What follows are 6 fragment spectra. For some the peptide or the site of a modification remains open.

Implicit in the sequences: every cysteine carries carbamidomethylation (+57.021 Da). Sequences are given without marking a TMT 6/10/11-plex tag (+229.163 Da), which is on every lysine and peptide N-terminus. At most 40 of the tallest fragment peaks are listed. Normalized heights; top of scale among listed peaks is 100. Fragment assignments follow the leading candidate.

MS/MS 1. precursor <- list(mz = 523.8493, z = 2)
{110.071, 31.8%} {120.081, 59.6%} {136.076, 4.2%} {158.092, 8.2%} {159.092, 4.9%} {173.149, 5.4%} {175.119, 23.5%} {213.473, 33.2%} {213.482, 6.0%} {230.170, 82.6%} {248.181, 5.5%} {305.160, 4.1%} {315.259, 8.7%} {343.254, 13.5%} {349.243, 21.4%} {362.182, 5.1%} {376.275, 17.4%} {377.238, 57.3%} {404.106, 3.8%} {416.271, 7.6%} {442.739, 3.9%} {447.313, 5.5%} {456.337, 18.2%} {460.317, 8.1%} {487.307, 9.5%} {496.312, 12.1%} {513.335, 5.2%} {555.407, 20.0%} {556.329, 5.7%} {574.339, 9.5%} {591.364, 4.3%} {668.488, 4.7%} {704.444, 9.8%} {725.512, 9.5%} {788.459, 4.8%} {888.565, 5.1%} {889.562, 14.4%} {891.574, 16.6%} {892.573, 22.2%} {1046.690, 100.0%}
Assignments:
* 175.119 = y1 +R
* 591.364 = y5
* 704.444 = y6 +L
* 343.254 = b1 +I
* 456.337 = b2 +L
* 555.407 = b3 +V
* 668.488 = b4 +L
* 725.512 = b5 +G
* 158.092 = y1-NH3
* 305.160 = y2-NH3
* 362.182 = y3-NH3
* 574.339 = y5-NH3
* 315.259 = a1
* 1046.690 = precursor
* 120.081 = immonium F
* 230.170 = whole tag
Putative peptide: ILVLGFR (0.90)
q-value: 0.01
Precursor neutral mass: 1045.684 Da

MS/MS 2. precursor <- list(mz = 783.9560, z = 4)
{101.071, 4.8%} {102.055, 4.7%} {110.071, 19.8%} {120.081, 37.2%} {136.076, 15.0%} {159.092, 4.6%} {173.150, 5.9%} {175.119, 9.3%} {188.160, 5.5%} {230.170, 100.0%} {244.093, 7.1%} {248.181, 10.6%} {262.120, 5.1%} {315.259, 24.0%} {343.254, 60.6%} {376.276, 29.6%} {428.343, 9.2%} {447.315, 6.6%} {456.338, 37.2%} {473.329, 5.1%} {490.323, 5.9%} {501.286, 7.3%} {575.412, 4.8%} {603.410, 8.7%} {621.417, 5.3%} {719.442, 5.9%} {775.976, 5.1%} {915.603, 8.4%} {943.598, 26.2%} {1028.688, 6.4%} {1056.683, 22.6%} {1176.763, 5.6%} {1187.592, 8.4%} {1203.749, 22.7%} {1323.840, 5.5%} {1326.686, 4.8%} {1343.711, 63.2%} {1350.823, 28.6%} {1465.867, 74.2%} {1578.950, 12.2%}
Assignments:
* 175.119 = y1 +R
* 1343.711 = y10
* 943.598 = b4
* 1056.683 = b5 +I
* 1203.749 = b6 +F
* 1350.823 = b7 +F
* 1326.686 = y10-NH3
* 915.603 = a4
* 1028.688 = a5
* 101.071 = immonium Q
* 102.055 = immonium E
* 120.081 = immonium F
* 230.170 = whole tag
Putative peptide: NLKEIFFNILVPGAEEAQKER (0.90)
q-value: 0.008
Precursor neutral mass: 3131.795 Da

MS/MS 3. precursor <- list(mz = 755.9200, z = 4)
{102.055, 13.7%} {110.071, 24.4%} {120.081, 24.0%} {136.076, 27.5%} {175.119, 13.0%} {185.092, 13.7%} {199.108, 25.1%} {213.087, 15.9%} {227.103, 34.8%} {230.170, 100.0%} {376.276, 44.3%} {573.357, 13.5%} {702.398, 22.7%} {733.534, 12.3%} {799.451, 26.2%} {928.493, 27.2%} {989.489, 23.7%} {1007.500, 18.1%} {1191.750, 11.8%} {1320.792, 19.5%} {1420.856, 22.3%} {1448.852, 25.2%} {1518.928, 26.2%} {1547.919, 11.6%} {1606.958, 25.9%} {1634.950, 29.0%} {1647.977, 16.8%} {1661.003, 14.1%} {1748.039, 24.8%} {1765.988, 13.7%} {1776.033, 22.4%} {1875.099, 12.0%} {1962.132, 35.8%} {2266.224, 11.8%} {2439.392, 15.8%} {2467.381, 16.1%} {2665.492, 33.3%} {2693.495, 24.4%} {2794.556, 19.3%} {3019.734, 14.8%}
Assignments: none
Putative peptide: no reliable match
Precursor neutral mass: 3019.651 Da

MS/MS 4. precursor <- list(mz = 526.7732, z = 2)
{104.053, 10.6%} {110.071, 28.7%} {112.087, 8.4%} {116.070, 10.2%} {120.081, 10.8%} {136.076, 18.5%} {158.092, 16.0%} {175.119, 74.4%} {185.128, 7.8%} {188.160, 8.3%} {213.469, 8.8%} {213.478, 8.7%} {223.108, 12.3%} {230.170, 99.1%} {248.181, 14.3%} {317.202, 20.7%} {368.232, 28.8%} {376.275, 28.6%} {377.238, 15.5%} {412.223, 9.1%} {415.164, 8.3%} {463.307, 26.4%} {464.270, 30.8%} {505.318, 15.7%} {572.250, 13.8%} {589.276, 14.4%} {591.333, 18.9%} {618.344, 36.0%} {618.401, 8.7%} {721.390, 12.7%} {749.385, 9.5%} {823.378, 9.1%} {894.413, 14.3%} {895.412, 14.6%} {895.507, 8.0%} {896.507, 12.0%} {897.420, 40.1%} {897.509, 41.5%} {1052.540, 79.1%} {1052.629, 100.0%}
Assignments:
* 175.119 = y1 +R
* 589.276 = y5
* 317.202 = b1 +S
* 464.270 = b2 +F
* 618.344 = b4 +PG
* 749.385 = b5 +M
* 158.092 = y1-NH3
* 572.250 = y5-NH3
* 721.390 = a5
* 1052.540 = precursor
* 415.164 = int(PGME)
* 104.053 = immonium M
* 112.087 = immonium R-NH3
* 120.081 = immonium F
* 230.170 = whole tag
Putative peptide: SFPGMER (0.80)
Precursor neutral mass: 1051.532 Da

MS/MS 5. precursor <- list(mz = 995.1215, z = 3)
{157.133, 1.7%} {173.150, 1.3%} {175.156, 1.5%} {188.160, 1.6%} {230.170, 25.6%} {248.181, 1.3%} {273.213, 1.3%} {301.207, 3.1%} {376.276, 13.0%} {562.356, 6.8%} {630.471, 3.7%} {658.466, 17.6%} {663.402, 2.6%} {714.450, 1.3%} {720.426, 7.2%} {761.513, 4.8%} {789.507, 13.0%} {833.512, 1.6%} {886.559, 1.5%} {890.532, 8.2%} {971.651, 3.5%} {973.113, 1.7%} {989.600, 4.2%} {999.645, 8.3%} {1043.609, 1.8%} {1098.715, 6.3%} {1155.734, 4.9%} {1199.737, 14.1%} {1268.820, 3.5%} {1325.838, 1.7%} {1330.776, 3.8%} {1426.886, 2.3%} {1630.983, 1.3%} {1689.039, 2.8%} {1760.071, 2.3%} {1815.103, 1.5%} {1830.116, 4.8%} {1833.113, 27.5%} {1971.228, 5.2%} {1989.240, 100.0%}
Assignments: none
Putative peptide: no reliable match
Precursor neutral mass: 2982.343 Da

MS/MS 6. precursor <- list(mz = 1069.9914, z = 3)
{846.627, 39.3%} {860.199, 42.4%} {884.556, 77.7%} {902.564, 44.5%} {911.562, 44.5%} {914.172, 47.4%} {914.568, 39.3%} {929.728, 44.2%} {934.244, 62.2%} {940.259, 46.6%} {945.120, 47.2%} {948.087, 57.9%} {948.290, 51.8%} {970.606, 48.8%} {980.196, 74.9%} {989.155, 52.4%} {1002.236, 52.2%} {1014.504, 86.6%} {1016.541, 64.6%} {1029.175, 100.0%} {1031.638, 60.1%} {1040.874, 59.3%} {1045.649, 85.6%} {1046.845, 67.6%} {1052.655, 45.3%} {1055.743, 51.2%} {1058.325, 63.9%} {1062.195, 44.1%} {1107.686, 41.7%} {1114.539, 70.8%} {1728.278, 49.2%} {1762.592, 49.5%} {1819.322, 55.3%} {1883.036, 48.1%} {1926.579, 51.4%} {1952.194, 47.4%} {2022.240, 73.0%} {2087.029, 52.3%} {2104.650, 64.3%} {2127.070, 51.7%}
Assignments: none
Putative peptide: unassigned
Precursor neutral mass: 3206.952 Da

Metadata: Sample origin: Homo sapiens. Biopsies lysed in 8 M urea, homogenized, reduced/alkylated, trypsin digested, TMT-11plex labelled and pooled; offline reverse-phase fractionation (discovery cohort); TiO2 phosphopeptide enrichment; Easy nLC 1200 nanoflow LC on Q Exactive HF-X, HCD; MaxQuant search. Digested with trypsin. The experiment used Q Exactive HF-X as its mass spectrometer. Fragment peaks have been charge-reduced to 1+ wherever their charge could be determined.